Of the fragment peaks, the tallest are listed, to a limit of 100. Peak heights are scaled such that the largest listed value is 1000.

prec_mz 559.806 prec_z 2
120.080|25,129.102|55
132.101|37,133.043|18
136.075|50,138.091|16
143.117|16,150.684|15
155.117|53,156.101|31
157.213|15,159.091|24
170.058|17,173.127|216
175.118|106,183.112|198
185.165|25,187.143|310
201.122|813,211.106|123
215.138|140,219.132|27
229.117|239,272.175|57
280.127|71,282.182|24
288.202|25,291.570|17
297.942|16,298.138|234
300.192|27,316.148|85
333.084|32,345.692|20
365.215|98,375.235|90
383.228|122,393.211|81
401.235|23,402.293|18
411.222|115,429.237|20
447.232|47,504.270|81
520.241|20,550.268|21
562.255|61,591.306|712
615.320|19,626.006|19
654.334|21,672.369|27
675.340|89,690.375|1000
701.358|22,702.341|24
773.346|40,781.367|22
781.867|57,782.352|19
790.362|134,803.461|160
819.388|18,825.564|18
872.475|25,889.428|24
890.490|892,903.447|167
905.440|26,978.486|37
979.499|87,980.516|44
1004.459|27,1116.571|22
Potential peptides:
  EVSIVSESLR 99%
Modifications: none | Formula: C47H83N13O18 | Calculated mass: 1117.5979 Da | Explained intensity: 63% | Bonds covered: 8 of 9
Fragment annotation: 690.375 (y6); 890.490 (y8); 201.122 (a2); 591.306 (y5); 229.117 (b2); 298.138 (b3-H2O); 803.461 (y7); 211.106 (b2-H2O); 411.222 (b4-H2O); 175.118 (y1); 375.235 (y3); 316.148 (b3); 504.270 (y4); 672.369 (y6-H2O); 300.192 (internal-VSI); 288.202 (y2); 872.475 (y8-H2O); 282.182 (internal-VSI-H2O); 401.235 (a4); 429.237 (b4); 345.692 (y6(2+))

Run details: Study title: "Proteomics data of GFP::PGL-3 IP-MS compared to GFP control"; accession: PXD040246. Source organism: Caenorhabditis elegans. Sample conditions: material: embryos; treatment: heat stress (26 °C); extract: GFP-Trap immunoprecipitation. The proteins underwent trypsin digestion. MS instrument: Orbitrap Exploris 480 | fragmentation: HCD.